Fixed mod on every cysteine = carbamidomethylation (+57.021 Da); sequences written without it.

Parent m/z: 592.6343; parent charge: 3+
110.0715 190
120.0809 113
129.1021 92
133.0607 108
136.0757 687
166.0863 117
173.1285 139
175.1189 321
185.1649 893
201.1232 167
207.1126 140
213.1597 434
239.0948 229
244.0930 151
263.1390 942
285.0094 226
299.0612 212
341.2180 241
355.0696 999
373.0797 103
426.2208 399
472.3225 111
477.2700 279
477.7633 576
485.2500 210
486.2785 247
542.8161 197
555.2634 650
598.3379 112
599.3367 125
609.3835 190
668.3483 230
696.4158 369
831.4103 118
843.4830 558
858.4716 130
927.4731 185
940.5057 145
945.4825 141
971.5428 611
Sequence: AYIHPYVTYIEGGHR
Chance of being right: 90%
Modified residues: none | Molecular formula: C83H118N22O22 | Error: +1.1 ppm | Matched intensity: 31% | Bond coverage: 6 of 14 | Source protein: Cpii coat sec24 protein (A0A0F7SHF1) | Position in protein: 264-278 | Precursor neutral mass: 1774.881 Da | Stretches of unproven order: A1-H4, P5-T8, G12-H14
Assigned peaks:
110.0715,Imm-H
136.0757,Imm-Y
175.1189,y1
207.1126,a2
244.0930,EGG internal
426.2208,y4
477.2700,VTYI internal
485.2500,b4
555.2634,y5
668.3483,y6
831.4103,y7
927.4731,b8-H2O
945.4825,b8
Probable co-eluting peptide: VIQFSHAILR [z=2] - b2 213.1597, b3 341.2180, y4 472.3225, y5 609.3835, y6 696.4158, y7 843.4830, y8 971.5428

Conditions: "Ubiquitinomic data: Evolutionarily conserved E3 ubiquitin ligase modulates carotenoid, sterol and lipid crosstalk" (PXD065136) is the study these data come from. The sample was prepared from Phaffia rhodozyma. The sample: strain: CBS 6938; genotype: wild type; material: cells; time: 12 h culture; extract: K-ε-GG ubiquitin remnant peptide enrichment. Protease used: trypsin. Acquired on Q Exactive HF-X with HCD.